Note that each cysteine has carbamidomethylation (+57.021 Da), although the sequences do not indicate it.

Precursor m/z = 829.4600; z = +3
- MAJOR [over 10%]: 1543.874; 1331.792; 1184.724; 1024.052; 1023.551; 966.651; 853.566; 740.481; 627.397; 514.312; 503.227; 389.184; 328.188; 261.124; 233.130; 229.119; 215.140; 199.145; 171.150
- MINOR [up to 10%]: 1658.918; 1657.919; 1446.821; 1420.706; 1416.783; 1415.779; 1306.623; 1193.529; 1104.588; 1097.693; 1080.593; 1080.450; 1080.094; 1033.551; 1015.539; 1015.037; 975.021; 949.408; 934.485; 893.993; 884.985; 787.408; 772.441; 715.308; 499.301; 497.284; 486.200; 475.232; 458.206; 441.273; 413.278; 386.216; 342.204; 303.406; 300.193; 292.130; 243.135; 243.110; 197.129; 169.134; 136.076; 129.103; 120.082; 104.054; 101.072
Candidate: VVELPYQNPDFSMLLLLPNRK
Confidence: 99%
Not ruled out: -
Modified residues: none
Formula: C115H184N28O31S
Calculated mass: 2485.3403 Da
Precursor error: +7.2 ppm
Intensity explained: 89%
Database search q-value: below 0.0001
From protein: Serpin, putative (Spn43Ab, Q9U5W8)
Position in protein: 237-257
Protein's organism: Drosophila melanogaster
Peak labels:
m/z 101.07: Q immonium
m/z 104.05: M immonium
m/z 120.08: F immonium
m/z 129.10: y(1)-18
m/z 136.08: Y immonium
m/z 171.15: a(2)
m/z 199.15: b(2)
m/z 215.14: int(EL-28)
m/z 229.12: int(VE)
m/z 233.13: int(PY-28)
m/z 243.11: int(QN)
m/z 243.14: int(EL)
m/z 261.12: int(PY)
m/z 292.13: int(YQ)
m/z 300.19: a(3)
m/z 328.19: b(3)
m/z 342.20: int(VEL)
m/z 389.18: int(PYQ)
m/z 413.28: a(4)
m/z 441.27: b(4)
m/z 497.28: y(4)-17
m/z 503.23: int(PYQN)
m/z 514.31: y(4)
m/z 627.40: y(5)
m/z 715.31: int(PYQNPD)
m/z 740.48: y(6)
m/z 772.44: y(13)(2+)
m/z 853.57: y(7)
m/z 884.99: y(15)-17(2+)
m/z 966.65: y(8)
m/z 975.02: y(16)(2+)
m/z 1015.04: y(17)-17(2+)
m/z 1015.54: y(17)-17(2+)+i
m/z 1023.55: y(17)(2+)
m/z 1024.05: y(17)(2+)+i
m/z 1080.09: y(18)(2+)
m/z 1080.59: y(18)(2+)+i
m/z 1097.69: y(9)
m/z 1184.72: y(10)
m/z 1331.79: y(11)
m/z 1446.82: y(12)
m/z 1543.87: y(13)
m/z 1657.92: y(14)
m/z 1658.92: y(14)+i

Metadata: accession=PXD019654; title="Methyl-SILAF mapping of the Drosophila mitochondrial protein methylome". Material from Drosophila melanogaster was analysed. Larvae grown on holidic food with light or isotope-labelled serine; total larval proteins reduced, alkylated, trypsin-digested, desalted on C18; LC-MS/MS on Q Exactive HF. Digestion: trypsin. Dissociation method: HCD.